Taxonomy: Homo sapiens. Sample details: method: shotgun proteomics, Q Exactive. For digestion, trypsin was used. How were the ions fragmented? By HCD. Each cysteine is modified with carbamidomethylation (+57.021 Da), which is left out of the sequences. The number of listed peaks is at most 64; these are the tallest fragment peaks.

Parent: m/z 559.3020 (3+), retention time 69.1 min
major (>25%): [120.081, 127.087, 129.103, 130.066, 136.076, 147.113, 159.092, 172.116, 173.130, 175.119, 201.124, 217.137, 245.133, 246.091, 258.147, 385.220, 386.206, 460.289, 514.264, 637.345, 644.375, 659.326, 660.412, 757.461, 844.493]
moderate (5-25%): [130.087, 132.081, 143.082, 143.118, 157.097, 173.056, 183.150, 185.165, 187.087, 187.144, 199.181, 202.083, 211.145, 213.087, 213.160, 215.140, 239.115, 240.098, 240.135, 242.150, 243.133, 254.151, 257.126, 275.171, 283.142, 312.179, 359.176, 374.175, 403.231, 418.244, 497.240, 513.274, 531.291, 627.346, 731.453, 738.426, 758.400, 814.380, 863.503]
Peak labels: 147.113 [y1 +K], 275.171 [y2 +Q], 403.231 [y3 +Q], 531.291 [y4 +Q], 644.375 [y5 +L], 757.461 [y6 +L], 844.493 [y7 +S], 129.103 [y1-H2O], 130.087 [y1-NH3], 258.147 [y2-NH3], 385.220 [y3-H2O], 386.206 [y3-NH3], 514.264 [y4-NH3], 627.346 [y5-NH3], 159.092 [immonium W]
Interpretation: [Carbamyl]-MLETKWSLLQQQK (prob. 95%)
Mods: carbamylation on the N-terminus; Molecular formula: C74H122N20O22S; Mass error: +4.7 ppm; Explained intensity: 31%; Cleavages seen: 7 of 12; Protein match: Keratin, type II cytoskeletal 8 (KRT8, P05787); Organism: Homo sapiens; Measured neutral mass: 1674.884 Da; Order not shown by the fragments: M1-W6